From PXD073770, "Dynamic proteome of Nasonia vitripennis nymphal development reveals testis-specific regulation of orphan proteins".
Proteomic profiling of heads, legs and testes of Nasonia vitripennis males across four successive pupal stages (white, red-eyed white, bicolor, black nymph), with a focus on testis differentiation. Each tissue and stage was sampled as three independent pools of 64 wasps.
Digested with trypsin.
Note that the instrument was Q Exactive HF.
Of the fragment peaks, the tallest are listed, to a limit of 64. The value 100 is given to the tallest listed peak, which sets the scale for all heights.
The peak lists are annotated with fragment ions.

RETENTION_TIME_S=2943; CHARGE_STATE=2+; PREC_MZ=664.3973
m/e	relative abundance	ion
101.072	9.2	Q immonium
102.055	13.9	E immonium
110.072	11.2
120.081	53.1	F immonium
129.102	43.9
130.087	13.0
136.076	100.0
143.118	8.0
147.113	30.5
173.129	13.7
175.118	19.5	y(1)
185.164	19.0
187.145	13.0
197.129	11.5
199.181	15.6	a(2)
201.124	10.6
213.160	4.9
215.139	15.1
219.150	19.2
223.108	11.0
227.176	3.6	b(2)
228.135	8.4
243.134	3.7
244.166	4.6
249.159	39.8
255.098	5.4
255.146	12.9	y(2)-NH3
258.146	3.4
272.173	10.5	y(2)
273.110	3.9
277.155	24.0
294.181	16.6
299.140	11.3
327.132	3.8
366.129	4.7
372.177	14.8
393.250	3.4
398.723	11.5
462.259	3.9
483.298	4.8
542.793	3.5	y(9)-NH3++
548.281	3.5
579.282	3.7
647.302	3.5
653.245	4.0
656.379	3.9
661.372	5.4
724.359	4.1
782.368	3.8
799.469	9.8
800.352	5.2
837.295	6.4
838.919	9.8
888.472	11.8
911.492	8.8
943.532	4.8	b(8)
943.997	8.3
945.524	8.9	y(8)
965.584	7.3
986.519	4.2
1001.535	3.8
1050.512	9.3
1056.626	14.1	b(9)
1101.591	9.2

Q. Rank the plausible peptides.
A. ILRGEQFVIPR (0.95)

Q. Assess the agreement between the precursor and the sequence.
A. Theoretical m/z = 664.3959, thus error = +2.1 ppm.

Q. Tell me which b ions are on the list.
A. b2, b8 and b9.

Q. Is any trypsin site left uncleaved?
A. The chain stayed uncut after R3, which makes 1.